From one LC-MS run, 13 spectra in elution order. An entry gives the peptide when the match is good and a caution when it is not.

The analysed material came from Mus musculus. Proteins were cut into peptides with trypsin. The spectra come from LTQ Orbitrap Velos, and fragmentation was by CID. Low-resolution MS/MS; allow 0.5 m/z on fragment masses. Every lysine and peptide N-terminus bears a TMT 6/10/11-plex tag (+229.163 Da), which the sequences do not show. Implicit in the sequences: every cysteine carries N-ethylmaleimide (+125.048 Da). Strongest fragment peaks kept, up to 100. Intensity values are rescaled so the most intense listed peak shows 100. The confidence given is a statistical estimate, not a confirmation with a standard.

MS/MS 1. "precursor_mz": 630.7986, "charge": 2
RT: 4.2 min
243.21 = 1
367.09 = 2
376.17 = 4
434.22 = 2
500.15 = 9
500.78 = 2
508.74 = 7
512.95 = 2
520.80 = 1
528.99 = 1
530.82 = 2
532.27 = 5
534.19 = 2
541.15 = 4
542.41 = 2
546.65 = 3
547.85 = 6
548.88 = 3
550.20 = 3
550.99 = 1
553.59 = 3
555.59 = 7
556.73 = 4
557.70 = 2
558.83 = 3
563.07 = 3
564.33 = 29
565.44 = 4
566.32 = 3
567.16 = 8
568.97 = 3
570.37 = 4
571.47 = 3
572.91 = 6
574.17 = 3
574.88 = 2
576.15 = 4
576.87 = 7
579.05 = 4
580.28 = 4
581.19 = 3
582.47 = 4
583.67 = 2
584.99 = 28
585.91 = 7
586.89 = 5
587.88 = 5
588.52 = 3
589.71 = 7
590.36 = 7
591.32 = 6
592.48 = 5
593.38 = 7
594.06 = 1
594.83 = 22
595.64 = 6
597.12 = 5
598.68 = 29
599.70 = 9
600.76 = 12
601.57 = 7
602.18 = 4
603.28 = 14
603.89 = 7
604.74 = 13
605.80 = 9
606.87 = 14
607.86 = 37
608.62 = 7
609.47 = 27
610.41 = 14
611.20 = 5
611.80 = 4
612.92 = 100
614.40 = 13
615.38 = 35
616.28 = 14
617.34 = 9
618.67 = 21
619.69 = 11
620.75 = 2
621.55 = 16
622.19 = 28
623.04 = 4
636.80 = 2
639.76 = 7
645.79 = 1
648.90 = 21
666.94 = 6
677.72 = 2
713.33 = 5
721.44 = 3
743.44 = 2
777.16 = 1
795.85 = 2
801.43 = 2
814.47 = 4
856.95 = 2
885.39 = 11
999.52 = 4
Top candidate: none found
Precursor neutral mass: 1259.583 Da

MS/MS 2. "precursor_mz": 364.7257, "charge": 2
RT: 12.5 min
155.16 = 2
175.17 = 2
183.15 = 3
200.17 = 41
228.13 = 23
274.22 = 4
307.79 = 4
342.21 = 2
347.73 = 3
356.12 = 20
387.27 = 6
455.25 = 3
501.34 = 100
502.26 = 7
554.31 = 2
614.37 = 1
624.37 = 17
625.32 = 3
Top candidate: unknown
Precursor neutral mass: 727.437 Da

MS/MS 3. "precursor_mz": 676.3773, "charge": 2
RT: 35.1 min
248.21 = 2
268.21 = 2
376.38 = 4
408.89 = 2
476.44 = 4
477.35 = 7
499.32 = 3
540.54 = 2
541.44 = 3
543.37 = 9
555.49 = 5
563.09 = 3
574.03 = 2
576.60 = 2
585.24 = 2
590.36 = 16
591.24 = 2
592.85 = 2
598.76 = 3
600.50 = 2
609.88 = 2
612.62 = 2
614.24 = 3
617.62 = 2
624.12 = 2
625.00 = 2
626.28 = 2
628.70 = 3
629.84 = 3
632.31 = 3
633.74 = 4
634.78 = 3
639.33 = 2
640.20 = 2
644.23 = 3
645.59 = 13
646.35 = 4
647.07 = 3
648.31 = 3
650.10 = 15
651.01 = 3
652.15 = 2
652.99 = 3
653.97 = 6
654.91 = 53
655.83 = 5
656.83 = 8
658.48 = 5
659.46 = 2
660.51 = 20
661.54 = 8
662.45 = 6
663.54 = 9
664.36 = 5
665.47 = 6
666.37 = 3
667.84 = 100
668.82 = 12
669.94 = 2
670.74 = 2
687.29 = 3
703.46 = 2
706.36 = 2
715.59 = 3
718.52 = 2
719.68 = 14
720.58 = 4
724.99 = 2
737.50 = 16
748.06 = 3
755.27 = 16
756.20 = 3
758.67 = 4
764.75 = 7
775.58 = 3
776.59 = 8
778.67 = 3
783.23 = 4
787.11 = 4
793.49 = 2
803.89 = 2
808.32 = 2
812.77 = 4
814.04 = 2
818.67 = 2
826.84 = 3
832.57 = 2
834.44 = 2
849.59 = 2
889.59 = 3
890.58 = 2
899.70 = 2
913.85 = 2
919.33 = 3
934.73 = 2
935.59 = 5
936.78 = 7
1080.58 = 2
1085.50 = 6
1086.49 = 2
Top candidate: none found
Precursor neutral mass: 1350.740 Da

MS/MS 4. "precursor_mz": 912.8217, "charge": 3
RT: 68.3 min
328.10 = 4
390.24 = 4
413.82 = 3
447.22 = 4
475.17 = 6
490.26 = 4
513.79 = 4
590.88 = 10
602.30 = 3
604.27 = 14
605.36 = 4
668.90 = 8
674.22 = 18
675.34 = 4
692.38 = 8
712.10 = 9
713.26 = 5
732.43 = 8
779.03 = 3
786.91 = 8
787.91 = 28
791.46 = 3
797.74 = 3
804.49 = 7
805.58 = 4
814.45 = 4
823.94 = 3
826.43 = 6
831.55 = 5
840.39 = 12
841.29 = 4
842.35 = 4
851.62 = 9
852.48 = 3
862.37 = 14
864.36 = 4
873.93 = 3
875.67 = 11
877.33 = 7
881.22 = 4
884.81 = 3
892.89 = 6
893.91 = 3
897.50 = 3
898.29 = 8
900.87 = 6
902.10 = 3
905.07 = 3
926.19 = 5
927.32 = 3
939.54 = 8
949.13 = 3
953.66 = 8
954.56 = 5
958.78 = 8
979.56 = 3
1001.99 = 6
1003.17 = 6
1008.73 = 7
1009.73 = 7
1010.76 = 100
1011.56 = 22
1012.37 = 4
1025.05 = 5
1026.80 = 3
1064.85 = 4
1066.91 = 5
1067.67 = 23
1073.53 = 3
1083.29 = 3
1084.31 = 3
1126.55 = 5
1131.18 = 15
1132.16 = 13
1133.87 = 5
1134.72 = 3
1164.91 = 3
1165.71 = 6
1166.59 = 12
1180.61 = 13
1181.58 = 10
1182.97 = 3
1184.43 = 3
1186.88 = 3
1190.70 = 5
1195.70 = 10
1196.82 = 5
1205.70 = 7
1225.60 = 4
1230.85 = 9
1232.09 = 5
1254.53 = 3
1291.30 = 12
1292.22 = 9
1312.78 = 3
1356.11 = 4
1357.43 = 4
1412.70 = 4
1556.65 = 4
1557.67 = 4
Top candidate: M(+15.99)PASM(+15.99)FSIDNILAARPRCK
Assignment confidence: possible, 55%
Precursor neutral mass: 2735.443 Da
Fragment annotation:
b18+++ or y18+++ 787.91
y2 604.27
b14++ or y12++ 862.37
y18++ 1180.61
y4-NH3 840.39
b17+++ 712.10
b8 1126.55
y2 iso1 605.36
y4-NH3 iso1 841.29
y14++ 979.56

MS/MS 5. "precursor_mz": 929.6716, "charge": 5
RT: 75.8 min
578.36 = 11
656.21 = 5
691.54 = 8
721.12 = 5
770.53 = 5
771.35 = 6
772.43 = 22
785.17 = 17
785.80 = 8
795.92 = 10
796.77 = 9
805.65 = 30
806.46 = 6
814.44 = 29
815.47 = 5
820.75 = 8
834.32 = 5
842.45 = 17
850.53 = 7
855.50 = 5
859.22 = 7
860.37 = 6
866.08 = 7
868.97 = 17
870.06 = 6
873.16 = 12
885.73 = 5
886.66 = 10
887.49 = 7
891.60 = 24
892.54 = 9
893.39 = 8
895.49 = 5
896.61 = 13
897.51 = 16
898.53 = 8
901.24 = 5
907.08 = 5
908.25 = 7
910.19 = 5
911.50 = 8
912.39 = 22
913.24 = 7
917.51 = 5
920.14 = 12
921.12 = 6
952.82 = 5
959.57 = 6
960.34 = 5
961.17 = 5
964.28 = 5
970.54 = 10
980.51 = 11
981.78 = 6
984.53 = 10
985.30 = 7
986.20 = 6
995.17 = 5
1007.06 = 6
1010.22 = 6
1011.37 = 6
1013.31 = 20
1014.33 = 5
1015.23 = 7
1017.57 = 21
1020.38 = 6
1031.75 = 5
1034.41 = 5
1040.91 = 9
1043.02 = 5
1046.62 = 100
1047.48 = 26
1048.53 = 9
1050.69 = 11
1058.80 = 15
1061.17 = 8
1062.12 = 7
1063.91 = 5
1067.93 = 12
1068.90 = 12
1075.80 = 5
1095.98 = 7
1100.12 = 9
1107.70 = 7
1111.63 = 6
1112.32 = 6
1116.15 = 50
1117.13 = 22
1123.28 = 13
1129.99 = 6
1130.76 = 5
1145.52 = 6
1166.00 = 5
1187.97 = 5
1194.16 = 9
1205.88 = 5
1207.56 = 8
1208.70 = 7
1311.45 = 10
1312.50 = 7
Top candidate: none found
Precursor neutral mass: 4643.322 Da

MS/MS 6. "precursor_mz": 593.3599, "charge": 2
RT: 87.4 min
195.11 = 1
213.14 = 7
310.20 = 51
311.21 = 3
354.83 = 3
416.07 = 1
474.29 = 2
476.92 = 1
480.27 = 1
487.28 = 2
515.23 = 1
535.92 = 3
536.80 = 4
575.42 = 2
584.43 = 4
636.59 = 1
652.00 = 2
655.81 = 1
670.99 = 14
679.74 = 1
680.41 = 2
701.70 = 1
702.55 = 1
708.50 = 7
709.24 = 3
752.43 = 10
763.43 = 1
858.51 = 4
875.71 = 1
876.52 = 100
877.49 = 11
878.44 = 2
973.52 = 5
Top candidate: FTIATLPPP
Assignment confidence: likely, 80%
Precursor neutral mass: 1184.705 Da
Fragment annotation:
b6 876.52
y3 310.20
b6 iso1 877.49
y2 213.14
y7 708.50
b7 973.52
b6-H2O 858.51
p-H2O++ 584.43
b5 763.43

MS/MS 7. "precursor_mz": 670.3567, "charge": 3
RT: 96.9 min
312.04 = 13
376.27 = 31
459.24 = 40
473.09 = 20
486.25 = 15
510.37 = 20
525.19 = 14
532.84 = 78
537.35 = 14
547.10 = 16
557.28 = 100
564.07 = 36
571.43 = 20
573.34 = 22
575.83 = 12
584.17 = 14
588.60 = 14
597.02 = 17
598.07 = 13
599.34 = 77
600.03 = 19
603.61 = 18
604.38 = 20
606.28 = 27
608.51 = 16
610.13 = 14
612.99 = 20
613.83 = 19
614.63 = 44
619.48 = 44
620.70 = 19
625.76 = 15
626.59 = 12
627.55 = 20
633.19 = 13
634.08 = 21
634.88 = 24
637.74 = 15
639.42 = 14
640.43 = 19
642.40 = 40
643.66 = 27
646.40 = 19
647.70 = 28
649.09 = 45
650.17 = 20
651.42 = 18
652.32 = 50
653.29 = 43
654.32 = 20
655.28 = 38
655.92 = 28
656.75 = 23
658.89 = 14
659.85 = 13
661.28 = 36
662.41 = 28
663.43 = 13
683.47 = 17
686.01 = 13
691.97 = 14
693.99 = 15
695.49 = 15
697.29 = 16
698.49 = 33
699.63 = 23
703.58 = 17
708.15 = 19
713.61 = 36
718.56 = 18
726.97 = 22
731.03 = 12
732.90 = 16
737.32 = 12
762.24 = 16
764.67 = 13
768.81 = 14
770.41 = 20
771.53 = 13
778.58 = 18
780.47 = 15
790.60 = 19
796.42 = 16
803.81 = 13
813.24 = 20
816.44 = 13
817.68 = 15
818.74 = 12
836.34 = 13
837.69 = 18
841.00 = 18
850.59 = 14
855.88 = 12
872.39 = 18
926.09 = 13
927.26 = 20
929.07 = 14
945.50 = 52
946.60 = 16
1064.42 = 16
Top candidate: unknown
Precursor neutral mass: 2008.048 Da

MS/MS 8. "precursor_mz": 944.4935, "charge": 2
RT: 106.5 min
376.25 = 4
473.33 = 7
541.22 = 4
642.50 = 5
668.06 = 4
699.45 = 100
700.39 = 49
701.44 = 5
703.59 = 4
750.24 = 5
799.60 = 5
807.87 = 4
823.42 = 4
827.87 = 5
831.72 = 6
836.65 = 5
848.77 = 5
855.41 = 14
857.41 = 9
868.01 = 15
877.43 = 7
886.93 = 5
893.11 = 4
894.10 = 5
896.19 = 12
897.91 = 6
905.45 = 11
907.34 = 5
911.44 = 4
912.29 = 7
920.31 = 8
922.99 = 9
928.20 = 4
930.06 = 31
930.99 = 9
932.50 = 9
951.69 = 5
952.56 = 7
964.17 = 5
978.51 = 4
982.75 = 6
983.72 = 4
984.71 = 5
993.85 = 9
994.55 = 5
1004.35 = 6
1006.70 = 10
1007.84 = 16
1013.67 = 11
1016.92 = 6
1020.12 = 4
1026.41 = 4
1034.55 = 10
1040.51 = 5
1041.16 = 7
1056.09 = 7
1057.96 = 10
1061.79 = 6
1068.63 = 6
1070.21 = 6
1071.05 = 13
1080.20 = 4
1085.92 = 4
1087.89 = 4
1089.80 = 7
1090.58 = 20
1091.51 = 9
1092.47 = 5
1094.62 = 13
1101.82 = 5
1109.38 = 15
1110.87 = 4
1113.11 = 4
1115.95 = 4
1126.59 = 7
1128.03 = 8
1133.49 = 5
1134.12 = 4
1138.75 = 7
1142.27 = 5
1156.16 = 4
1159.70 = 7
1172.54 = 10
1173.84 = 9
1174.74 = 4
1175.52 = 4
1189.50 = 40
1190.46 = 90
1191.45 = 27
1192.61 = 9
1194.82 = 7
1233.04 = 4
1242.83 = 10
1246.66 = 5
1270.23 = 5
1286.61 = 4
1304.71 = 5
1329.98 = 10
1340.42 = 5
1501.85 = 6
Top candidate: unidentified
Precursor neutral mass: 1886.972 Da

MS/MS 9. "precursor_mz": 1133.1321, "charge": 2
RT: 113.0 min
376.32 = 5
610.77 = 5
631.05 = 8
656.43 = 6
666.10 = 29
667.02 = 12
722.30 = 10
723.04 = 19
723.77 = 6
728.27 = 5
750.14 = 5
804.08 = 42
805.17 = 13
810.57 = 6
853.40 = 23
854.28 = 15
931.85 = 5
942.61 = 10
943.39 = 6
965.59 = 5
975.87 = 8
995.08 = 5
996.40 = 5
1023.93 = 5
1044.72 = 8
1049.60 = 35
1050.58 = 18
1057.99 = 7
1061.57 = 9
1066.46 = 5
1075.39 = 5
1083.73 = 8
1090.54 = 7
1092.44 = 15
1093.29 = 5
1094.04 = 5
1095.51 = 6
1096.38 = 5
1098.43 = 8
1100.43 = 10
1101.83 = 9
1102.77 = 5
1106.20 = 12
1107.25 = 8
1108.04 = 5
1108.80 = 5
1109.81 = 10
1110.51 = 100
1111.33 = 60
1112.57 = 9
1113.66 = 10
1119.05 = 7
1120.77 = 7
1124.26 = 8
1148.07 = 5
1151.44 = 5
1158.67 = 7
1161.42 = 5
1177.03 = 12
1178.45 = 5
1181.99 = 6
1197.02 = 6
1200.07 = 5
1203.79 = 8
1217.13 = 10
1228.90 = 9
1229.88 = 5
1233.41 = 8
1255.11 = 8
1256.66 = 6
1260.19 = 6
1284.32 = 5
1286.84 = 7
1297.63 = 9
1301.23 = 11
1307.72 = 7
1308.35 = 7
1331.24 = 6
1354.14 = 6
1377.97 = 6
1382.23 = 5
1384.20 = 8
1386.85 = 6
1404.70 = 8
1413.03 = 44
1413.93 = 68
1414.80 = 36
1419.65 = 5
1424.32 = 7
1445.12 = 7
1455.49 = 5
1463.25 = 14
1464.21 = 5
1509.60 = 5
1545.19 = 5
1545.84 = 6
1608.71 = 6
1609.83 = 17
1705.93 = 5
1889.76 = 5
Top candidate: not identified
Precursor neutral mass: 2264.250 Da

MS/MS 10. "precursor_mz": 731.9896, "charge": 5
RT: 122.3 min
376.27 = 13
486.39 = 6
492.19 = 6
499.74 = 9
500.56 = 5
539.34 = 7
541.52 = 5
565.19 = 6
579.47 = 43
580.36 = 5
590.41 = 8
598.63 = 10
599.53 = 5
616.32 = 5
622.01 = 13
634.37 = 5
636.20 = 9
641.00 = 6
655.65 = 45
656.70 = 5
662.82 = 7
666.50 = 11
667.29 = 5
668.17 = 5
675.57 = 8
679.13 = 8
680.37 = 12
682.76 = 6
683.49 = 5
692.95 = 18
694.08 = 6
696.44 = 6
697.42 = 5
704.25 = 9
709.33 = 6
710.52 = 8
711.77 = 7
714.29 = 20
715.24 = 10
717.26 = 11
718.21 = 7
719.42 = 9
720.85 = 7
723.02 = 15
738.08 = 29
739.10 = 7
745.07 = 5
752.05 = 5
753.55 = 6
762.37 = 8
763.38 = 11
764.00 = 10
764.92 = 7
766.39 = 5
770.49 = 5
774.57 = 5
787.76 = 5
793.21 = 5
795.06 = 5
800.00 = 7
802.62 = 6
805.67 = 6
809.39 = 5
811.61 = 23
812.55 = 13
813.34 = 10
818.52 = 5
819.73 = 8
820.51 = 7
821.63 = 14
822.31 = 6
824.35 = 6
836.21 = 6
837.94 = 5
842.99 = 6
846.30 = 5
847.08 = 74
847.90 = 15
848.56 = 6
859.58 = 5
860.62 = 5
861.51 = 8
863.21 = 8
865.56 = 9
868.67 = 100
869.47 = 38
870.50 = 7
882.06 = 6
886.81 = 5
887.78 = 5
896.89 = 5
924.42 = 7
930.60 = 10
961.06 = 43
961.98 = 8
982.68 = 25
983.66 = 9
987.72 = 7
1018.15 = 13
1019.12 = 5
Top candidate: unassigned
Precursor neutral mass: 3654.912 Da

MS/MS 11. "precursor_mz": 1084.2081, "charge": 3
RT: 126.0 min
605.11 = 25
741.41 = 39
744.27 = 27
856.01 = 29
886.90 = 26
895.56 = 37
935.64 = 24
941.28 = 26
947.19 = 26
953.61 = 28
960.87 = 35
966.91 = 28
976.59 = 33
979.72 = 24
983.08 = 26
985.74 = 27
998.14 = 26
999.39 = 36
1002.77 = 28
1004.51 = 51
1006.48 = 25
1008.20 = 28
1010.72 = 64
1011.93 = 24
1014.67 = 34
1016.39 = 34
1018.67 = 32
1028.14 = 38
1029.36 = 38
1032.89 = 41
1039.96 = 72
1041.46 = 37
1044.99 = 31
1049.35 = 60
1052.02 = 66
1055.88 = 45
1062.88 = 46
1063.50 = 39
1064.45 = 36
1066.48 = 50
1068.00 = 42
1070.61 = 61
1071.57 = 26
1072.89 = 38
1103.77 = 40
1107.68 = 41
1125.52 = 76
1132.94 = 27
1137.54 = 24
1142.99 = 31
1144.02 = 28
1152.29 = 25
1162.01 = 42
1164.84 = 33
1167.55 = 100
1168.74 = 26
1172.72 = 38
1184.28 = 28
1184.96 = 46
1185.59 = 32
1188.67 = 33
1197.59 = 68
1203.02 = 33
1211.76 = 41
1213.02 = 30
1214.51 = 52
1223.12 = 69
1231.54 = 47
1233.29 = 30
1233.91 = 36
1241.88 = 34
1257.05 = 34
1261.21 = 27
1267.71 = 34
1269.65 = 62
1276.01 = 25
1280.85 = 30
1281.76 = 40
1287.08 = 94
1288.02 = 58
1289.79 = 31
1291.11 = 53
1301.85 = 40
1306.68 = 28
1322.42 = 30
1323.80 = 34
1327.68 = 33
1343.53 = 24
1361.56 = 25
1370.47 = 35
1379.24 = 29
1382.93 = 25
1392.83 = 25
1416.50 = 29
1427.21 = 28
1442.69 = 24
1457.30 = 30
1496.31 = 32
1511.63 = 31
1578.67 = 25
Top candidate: no confident match
Precursor neutral mass: 3249.602 Da

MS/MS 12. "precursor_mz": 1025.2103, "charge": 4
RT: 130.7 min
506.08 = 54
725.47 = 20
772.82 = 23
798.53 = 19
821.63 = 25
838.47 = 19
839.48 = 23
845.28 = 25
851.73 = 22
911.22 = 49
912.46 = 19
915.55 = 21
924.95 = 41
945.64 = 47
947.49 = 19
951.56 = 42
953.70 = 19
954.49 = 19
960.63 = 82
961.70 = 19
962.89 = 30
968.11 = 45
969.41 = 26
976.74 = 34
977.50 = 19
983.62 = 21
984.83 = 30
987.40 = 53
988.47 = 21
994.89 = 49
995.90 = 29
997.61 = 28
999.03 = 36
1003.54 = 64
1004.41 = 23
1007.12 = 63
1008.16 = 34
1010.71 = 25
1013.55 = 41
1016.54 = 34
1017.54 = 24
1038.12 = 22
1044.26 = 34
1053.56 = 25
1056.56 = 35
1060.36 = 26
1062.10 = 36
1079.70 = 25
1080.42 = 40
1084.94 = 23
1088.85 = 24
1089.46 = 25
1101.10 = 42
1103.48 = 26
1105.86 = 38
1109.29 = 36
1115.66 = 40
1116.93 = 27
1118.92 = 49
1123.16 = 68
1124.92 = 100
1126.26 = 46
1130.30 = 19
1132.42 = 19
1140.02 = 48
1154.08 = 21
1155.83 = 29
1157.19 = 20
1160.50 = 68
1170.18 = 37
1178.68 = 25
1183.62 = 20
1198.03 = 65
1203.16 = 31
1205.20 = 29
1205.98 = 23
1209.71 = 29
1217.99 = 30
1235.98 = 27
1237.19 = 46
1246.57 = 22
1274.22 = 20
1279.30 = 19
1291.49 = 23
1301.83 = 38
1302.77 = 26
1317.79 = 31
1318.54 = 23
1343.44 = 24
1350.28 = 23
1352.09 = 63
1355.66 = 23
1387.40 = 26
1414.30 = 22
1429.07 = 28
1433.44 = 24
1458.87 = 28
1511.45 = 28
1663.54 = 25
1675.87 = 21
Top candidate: no peptide assigned
Precursor neutral mass: 4096.812 Da

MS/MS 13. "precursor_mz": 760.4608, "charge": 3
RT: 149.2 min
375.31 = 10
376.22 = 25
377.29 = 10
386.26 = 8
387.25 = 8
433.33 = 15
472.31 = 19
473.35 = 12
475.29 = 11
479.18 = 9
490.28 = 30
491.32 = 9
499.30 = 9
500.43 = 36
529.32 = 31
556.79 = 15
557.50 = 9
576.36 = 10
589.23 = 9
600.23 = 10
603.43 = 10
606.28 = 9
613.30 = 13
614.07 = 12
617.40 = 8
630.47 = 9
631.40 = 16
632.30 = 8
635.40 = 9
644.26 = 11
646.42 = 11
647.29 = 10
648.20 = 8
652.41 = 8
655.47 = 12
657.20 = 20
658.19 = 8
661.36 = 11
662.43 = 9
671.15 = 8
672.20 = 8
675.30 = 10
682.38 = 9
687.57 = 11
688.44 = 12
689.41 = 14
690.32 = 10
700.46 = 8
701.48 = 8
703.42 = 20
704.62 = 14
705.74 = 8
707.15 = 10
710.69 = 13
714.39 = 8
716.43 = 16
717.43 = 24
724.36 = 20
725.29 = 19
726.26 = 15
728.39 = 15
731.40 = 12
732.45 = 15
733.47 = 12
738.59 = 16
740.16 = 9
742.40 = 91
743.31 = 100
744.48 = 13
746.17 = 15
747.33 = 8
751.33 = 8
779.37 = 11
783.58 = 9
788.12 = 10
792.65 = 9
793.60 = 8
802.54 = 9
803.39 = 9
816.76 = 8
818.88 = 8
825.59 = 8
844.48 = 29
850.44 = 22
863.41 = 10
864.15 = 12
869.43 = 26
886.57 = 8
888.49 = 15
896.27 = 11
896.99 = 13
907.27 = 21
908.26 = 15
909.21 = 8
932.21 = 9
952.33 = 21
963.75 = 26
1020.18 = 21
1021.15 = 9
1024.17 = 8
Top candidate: none found
Precursor neutral mass: 2278.361 Da